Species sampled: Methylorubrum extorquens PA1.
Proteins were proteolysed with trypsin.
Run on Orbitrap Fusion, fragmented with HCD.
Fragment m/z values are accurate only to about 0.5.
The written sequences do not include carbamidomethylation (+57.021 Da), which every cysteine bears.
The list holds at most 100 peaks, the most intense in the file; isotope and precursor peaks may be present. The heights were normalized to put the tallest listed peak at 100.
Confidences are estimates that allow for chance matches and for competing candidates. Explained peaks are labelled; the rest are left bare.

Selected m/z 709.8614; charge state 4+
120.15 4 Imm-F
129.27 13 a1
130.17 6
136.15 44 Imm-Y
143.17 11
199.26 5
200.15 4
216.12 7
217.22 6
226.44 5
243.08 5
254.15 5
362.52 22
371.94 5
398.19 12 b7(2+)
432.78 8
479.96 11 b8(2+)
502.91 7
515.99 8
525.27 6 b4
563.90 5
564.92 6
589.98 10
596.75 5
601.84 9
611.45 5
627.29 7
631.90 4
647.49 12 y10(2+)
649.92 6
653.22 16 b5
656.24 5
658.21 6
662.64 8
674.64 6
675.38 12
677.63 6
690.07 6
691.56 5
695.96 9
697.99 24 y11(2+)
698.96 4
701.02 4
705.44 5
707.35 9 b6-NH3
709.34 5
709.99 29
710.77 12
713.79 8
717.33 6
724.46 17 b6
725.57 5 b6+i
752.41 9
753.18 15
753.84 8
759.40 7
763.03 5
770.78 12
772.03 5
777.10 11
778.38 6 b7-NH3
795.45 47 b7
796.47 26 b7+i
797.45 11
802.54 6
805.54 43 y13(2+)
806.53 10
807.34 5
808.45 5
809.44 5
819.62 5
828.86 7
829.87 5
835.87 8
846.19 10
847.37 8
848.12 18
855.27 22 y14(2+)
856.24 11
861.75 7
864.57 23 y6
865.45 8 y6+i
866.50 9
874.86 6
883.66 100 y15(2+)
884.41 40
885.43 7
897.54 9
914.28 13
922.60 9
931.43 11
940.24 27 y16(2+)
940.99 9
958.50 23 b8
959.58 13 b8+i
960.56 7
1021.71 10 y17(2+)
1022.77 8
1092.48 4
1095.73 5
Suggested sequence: (carb)-LRPDQAAYIGVSQTGPFKPEHYRY
Match probability: 0.65